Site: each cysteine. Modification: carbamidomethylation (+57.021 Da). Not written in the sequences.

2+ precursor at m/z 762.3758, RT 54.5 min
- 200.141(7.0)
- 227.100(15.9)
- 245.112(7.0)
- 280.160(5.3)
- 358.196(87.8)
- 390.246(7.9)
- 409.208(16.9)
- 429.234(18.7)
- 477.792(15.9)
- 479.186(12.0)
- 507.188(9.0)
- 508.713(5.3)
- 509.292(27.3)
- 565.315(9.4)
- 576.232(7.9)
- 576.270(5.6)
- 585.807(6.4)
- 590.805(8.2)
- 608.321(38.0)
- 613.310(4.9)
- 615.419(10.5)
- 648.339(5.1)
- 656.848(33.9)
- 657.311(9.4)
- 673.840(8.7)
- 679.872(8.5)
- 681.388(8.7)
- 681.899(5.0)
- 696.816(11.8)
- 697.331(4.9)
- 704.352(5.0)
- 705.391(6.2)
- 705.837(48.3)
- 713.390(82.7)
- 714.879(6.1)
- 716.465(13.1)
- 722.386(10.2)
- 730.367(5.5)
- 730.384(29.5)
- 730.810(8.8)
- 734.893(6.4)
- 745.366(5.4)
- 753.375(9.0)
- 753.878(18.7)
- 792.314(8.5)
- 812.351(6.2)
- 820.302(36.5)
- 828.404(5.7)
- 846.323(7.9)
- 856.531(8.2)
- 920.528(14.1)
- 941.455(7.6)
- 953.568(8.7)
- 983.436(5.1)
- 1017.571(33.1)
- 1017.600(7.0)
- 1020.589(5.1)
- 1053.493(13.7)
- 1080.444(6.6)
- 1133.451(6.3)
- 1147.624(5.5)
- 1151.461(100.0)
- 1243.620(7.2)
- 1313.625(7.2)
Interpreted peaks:
mz,ion
615.419,y5
716.465,y6 +T
920.528,y8 +GM(ox)
1017.571,y9 +P
509.292,y9++
1313.625,y11 +S(ph)E
657.311,y11++
705.837,y12++ +P
507.188,b4
856.531,y8-CH4SO
608.321,y11-H3PO4++
656.848,y12-H3PO4++
673.840,y12-CH4SO++
697.331,y12-NH3++
409.208,b4-H3PO4
713.390,precursor-H3PO4++
730.384,precursor-CH4SO++
753.375,precursor-H2O++
Hits:
  LPS(ph)EPGM(ox)TLLTIR [high, 99%]
Modifications: phosphorylation on S3 and oxidation on M7
Elemental formula: C63H111N16O23PS
Calculated monoisotopic mass: 1522.7466 Da
Error: -6.3 ppm
Share of listed intensity explained: 41%
Source protein: Axin interactor, dorsalization-associated protein (AIDA, Q96BJ3)
Taxon: Homo sapiens

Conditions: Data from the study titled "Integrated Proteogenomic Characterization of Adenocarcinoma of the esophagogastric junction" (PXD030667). Derived from Homo sapiens. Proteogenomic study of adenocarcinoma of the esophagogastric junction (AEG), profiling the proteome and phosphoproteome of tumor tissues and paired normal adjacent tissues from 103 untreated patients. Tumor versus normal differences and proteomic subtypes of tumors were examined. The peptides result from digestion with trypsin. Mass spectrometer: autoflex.